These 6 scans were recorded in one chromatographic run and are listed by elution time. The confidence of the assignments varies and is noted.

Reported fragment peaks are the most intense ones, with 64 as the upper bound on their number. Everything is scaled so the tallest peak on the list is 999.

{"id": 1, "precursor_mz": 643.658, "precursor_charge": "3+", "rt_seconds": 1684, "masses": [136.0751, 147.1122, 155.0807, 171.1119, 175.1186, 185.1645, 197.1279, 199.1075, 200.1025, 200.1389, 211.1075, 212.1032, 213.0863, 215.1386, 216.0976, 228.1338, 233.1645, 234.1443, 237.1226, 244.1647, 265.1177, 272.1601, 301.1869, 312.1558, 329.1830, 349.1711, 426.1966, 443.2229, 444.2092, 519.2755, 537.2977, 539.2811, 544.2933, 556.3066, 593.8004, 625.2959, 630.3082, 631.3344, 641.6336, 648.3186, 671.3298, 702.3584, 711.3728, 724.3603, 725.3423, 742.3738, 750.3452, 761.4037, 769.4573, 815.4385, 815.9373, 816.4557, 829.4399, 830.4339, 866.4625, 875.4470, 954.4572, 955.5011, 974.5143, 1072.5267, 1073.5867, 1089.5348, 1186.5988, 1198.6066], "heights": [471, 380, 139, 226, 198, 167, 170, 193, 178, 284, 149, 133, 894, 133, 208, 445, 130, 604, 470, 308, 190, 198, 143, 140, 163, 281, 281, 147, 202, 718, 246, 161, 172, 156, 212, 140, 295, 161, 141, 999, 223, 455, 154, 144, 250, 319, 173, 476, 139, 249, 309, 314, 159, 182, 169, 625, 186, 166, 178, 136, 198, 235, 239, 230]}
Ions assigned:
y1	147.1122
y2	234.1443
y3	349.1711
y5	519.2755
y6	648.3186
y7	761.4037
y8	875.4470
y9	974.5143
y10	1089.5348
y11	1186.5988
y11^2	593.8004
b2	228.1338
b3	329.1830
b4	443.2229
b5	556.3066
b6	671.3298
b7	742.3738
b9	954.4572
y6-H2O	630.3082
y10-NH3	1072.5267
b2-NH3	211.1075
b3-NH3	312.1558
b4-NH3	426.1966
b5-NH3	539.2811
b7-H2O	724.3603
b7-NH3	725.3423
a2	200.1389
a3	301.1869
internal-GL	171.1119
internal-PD	213.0863
internal-TN	216.0976
internal-TNLD	444.2092
Interpretation: VQTNLDAPDVNIEGLDSK with an M+1 precursor 99%
PTMs: none | Chemical formula: C81H134N22O32 | Calculated mass: 1926.9535 Da | Bonds covered: 15 of 17 | Organism: Canis lupus | Observed mass: 1927.952 Da (M+1 peak) | Order not shown by the fragments: V1-Q2, G14-L15

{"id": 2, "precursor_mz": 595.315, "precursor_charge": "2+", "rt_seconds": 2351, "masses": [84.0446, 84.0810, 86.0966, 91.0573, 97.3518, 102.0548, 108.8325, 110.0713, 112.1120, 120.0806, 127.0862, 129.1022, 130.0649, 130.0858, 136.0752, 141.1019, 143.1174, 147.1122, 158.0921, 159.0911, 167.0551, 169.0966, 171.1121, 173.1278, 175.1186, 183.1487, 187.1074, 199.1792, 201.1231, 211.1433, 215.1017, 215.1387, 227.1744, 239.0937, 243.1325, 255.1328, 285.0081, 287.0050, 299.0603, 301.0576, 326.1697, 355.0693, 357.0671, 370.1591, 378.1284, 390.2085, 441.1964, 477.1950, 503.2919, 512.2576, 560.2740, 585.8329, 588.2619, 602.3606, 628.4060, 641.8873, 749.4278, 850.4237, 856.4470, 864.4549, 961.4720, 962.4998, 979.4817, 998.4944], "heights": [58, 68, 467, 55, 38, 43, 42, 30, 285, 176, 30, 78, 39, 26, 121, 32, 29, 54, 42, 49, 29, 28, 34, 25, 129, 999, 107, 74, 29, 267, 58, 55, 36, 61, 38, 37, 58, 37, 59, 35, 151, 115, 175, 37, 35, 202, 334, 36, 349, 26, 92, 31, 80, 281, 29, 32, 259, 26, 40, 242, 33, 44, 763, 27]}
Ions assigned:
y1	175.1186
y4	390.2085
y5	503.2919
y6	602.3606
y7	749.4278
y8	864.4549
y9	979.4817
b2	211.1433
b3	326.1697
b4	441.1964
b5	588.2619
y1-NH3	158.0921
y9-H2O	961.4720
a2	183.1487
internal-LG-CO	143.1174
internal-LG	171.1121
internal-DDF	378.1284
internal-DDFV	477.1950
immonium L/I	86.0966
immonium F	120.0806
Interpretation: [Delta:H(2)C(2)]-ALDDFVLGSAR 85% or anything else 15%
PTMs: an acetaldehyde adduct on the N-terminus | Calculated mass: 1188.6139 Da | Bonds covered: 7 of 10 | Organism: Canis lupus | Observed mass: 1188.615 Da | Order not shown by the fragments: A1-L2, G8-A10

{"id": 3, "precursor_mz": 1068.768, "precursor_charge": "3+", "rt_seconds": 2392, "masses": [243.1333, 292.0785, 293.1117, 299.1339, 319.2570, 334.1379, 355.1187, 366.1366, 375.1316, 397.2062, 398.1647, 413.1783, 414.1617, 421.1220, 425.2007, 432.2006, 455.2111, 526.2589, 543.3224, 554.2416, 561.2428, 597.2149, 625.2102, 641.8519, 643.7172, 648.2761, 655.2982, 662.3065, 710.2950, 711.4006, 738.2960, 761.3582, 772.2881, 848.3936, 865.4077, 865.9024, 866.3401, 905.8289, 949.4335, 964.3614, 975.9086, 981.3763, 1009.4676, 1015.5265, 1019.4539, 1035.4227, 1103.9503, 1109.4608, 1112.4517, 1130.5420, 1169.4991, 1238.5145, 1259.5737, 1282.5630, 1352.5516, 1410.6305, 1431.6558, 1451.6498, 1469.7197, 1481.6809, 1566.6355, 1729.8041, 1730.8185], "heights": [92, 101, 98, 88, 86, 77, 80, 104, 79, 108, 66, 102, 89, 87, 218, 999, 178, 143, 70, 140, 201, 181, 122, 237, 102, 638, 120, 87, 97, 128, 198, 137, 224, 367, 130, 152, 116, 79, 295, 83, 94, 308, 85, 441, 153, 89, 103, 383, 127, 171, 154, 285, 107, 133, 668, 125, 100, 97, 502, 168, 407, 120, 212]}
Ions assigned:
y3	432.2006
y4	561.2428
y5	648.2761
y6	761.3582
y7	848.3936
y8	949.4335
y9	1109.4608
y10	1238.5145
y11	1352.5516
y12	1451.6498
y13	1566.6355
b2	292.0785
b3	421.1220
b5	625.2102
b6	738.2960
b7	866.3401
b8	981.3763
b8-NH3	964.3614
a5	597.2149
a6	710.2950
internal-EGF	334.1379
internal-C[Carbamidomethyl]VD	375.1316
internal-PEGN	398.1647
Interpretation: C[Carbamidomethyl]MEGFLQDPEGNC[Carbamidomethyl]VDVNEC[Carbamidomethyl]TSLSEPC[Carbamidomethyl]R with an M+1 precursor 80% or C[Carbamidomethyl]MEGFLQDPEGN[Deamidated]C[Carbamidomethyl]VDVNEC[Carbamidomethyl]TSLSEPC[Carbamidomethyl]R 15%
Either deamidation, or the instrument picked a heavier isotope.
Observed mass: 3203.282 Da (M+1 peak)

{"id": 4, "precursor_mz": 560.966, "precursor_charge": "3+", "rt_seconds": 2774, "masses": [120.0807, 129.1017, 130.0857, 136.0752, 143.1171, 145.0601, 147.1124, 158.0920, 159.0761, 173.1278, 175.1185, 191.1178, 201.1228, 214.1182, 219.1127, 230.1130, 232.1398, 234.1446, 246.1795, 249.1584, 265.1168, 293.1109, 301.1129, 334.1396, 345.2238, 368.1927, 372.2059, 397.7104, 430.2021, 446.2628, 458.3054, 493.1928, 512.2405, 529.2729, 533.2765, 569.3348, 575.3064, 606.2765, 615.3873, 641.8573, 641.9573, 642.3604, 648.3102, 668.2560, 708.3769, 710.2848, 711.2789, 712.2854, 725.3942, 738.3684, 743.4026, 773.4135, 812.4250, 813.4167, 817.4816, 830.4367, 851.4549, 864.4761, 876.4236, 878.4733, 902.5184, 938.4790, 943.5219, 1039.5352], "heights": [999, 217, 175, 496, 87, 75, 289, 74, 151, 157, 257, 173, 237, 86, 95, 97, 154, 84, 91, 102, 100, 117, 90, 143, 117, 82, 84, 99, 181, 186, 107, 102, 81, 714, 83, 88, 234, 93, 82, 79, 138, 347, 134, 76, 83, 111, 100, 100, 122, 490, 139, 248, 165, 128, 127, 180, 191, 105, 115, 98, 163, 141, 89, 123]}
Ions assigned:
y1	147.1124
y2	246.1795
y4	446.2628
y5	575.3064
y6	738.3684
y7	851.4549
y8	938.4790
y9	1039.5352
b3	430.2021
b4	529.2729
b5	642.3604
b6	743.4026
b6^2	372.2059
b7	830.4367
b8	943.5219
y1-H2O	129.1017
y1-NH3	130.0857
b4-NH3	512.2405
b6-H2O	725.3942
b7-H2O	812.4250
b7-NH3	813.4167
internal-SL-CO	173.1278
internal-SL	201.1228
internal-YE-CO	265.1168
internal-YE	293.1109
internal-YEEA	493.1928
immonium Y	136.0752
Interpretation: [Carbamyl]-RTEVLTSLYEEAVK 70% or anything else 30%
Observed mass: 1679.876 Da

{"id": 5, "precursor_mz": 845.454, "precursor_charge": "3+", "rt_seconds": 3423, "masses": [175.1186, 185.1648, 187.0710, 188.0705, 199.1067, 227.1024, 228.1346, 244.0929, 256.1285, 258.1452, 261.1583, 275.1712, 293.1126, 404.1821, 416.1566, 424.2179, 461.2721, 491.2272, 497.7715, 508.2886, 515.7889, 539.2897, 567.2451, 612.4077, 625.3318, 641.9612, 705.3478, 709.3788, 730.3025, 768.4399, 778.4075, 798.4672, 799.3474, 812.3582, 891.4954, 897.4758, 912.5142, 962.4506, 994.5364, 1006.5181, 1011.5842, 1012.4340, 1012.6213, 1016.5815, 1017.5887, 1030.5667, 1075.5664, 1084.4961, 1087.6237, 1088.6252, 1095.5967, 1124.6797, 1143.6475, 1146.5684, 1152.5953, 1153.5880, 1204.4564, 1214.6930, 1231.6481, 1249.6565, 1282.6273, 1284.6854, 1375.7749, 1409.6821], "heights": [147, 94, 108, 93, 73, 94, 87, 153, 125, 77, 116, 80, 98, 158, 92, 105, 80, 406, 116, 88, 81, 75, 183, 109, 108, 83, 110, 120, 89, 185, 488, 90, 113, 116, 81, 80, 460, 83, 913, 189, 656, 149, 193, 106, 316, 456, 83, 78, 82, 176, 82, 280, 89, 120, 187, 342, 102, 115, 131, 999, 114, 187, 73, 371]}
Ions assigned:
y1	175.1186
y4	508.2886
y6	768.4399
y7	897.4758
y8	994.5364
y8^2	497.7715
y10	1152.5953
y11	1249.6565
y11^2	625.3318
y12	1409.6821
y12^2	705.3478
b6	612.4077
b8	798.4672
b9	912.5142
b10	1011.5842
b12	1284.6854
y9-H2O^2	539.2897
y11-H2O	1231.6481
internal-AD	187.0710
internal-TP	199.1067
internal-PE	227.1024
internal-PGT	256.1285
internal-GTV	258.1452
internal-FL	261.1583
internal-C[Carbamidomethyl]PGT	416.1566
Interpretation: KGTVLLADNVIC[Carbamidomethyl]PGTPEFLAYVR with an M+1 precursor 99%
PTMs: carbamidomethylation on C12 | Chemical formula: C115H185N29O33S | Calculated mass: 2532.3410 Da | Bonds covered: 12 of 22 | Observed mass: 2533.340 Da (M+1 peak) | Order not shown by the fragments: K1-L6, A7-D8, G14-T15, F18-L19, A20-V22

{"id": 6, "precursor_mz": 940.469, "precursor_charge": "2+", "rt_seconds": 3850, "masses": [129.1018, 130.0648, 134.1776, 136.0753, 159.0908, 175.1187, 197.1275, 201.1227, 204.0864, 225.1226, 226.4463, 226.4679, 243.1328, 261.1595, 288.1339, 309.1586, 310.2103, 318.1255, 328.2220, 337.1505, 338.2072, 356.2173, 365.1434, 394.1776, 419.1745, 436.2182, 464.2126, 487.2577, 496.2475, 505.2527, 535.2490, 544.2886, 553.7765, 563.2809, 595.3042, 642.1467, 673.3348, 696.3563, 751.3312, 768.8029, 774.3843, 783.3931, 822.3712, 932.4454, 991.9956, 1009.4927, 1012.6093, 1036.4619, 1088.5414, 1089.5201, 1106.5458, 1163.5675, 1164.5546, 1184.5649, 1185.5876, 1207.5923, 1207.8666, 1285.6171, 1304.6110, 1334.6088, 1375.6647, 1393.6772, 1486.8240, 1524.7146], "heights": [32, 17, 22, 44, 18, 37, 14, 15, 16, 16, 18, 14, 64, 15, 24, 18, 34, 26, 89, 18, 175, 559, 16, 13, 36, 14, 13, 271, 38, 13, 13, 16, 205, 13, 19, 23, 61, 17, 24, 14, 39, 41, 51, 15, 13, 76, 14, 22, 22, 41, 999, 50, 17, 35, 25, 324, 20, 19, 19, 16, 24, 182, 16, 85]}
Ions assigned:
y1	175.1187
y4	496.2475
y7	783.3931
y9	1009.4927
y9^2	505.2527
y10	1106.5458
y10^2	553.7765
y11	1207.5923
y12	1393.6772
y13	1524.7146
b2	243.1328
b3	356.2173
b4	487.2577
b5	673.3348
b6	774.3843
b10	1184.5649
b11	1285.6171
y10-H2O	1088.5414
y10-NH3	1089.5201
y12-H2O	1375.6647
b2-H2O	225.1226
b3-H2O	338.2072
a3	328.2220
internal-TV	201.1227
internal-WT	288.1339
internal-MW	318.1255
internal-MWT	419.1745
immonium Y	136.0753
immonium W	159.0908
Interpretation: [Formyl]-ITIMWTPPESTVTGYR 90%
PTMs: formylation on the N-terminus | Chemical formula: C85H130N20O26S | Calculated mass: 1878.9186 Da | Bonds covered: 11 of 15 | Observed mass: 1878.923 Da | Order not shown by the fragments: I1-T2, P8-E9, T13-Y15

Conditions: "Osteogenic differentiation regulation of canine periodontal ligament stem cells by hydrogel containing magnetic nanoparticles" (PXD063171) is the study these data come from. Organism(s): Canis lupus lupus. The peptides result from digestion with trypsin. The spectra were recorded on Q Exactive.